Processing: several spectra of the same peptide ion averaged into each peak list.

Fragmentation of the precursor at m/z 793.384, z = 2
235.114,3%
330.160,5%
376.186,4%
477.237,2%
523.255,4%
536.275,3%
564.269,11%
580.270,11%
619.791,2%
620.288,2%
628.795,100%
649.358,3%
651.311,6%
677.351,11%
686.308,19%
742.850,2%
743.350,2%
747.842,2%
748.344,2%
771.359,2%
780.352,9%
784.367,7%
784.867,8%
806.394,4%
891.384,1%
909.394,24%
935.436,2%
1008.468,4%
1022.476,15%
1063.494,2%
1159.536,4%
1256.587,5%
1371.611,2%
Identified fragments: 376.186 = y4, 523.255 = y5 +F, 651.311 = y6 +Q, 780.352 = y7 +E, 909.394 = y8 +E, 1022.476 = y9 +I, 1159.536 = y10 +H, 580.270 = y10^2+, 1256.587 = y11 +P, 628.795 = y11^2+, 1371.611 = y12 +D, 686.308 = y12^2+, 742.850 = y13^2+ +L, 330.160 = b3 +TLD, 564.269 = b5 +PH, 677.351 = b6 +I, 806.394 = b7 +E, 935.436 = b8 +E, 1063.494 = b9 +Q, 891.384 = y8-H2O, 619.791 = y11-H2O^2+, 620.288 = y11-NH3^2+, 536.275 = a5, 649.358 = a6, 784.367 = parent-H2O^2+, 784.867 = parent-NH3^2+, 235.114 = int(PH), 477.237 = int(PHIE), 743.350 = y13^2+ iso1
Assignment: TLDPHIEEQFGSGR - almost certain
Monoisotopic mass: 1584.7532 Da
Intensity explained: 96%
Cleavages seen: 10 of 13
Organism: Zea mays
Residues the ladder does not order: G11-R14

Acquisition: The sample analysed here came from Zea mays. The data were collected using CID fragmentation.